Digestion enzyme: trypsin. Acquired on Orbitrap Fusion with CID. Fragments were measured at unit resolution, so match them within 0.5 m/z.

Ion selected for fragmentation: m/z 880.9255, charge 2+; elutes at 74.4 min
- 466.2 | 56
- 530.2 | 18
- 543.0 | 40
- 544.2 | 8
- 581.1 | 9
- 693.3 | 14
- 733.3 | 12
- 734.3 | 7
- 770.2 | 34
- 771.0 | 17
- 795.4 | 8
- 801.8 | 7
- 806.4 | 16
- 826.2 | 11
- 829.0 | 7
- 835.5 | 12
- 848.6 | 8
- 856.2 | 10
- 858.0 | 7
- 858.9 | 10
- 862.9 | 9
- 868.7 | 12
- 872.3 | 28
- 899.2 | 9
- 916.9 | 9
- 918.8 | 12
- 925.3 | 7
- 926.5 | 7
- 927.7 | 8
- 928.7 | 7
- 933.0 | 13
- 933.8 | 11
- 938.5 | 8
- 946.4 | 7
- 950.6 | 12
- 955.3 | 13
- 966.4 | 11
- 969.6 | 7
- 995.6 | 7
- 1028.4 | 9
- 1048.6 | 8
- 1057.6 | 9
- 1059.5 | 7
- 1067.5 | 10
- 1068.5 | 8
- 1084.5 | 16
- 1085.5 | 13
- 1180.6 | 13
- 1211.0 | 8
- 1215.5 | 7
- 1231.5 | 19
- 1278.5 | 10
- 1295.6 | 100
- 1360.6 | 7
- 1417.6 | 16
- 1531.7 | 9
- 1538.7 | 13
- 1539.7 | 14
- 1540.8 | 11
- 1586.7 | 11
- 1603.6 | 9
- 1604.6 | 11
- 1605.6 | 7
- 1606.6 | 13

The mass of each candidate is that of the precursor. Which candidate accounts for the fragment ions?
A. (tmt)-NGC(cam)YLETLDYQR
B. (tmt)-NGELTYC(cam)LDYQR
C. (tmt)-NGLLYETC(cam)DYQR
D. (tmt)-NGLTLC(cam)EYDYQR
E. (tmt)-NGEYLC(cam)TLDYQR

E, that is, (tmt)-NGEYLC(cam)TLDYQR. The number of matched b and y ions is 10 for A, 10 for B, 7 for C, 7 for D and 15 for E.

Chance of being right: 0.99
Assigned peaks:
ion	m/z
y3	466.2
y4	581.1
y6	795.4
y7	955.3
y8	1068.5
y9	1231.5
y10	1360.6
y11	1417.6
b3	530.2
b4	693.3
b5	806.4
b6	966.4
b7	1067.5
b8	1180.6
b9	1295.6
b11	1586.7
b9-NH3	1278.5